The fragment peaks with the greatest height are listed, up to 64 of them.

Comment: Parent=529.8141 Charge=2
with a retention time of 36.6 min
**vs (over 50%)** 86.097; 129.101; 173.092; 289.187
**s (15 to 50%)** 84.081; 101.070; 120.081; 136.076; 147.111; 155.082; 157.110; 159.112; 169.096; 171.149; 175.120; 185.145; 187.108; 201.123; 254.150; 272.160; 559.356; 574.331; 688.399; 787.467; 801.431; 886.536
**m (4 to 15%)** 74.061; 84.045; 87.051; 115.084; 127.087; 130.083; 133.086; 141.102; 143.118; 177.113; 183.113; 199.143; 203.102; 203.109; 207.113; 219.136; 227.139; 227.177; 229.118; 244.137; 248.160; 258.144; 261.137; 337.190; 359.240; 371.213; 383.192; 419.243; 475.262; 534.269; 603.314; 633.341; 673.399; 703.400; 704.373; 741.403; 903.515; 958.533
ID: TAVVESLALR
Reliability: 99%
PTMs: none | Elemental formula: C46H83N13O15 | Mass error: +0.5 ppm | Intensity explained: 39% | Backbone bonds with an ion: 6 of 9 | From protein: UVR domain-containing protein (LOC112289828, A0A2K1JQ70) | Precursor neutral mass: 1057.614 Da | Residues whose order the peaks leave open: T1-A2, S6-L7, A8-L9
Identified fragments: 86.097 [immonium L/I] | 173.092 [b2] | 688.399 [y6] | 787.467 [y7] | 155.082 [b2-H2O] | 175.120 [y1] | 157.110 [y1-H2O] | 559.356 [y5] | 272.160 [b3] | 886.536 [y8] | 254.150 [b3-H2O] | 74.061 [a1] | 84.045 [immonium E-H2O] | 359.240 [y3]
Likely co-fragmented peptide: SVAPAVDMLR, charge 2, m/z 529.79; its peaks: 187.108 [b2] | 258.144 [b3] | 419.243 [y3] | 534.269 [y4] | 633.341 [y5] | 704.373 [y6] | 801.431 [y7]

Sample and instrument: Protonema extracts; anti-GFP (GFP-Trap) immunoprecipitation of Citrine-tagged AARE; SDS-PAGE band excision or on-bead trypsin digestion, C18 StageTips; nanoLC-MS/MS on Orbitrap Q Exactive Plus; Mascot and MaxQuant label-free quantification. The sample: organism: Physcomitrella patens. Digestion of the proteins employed trypsin.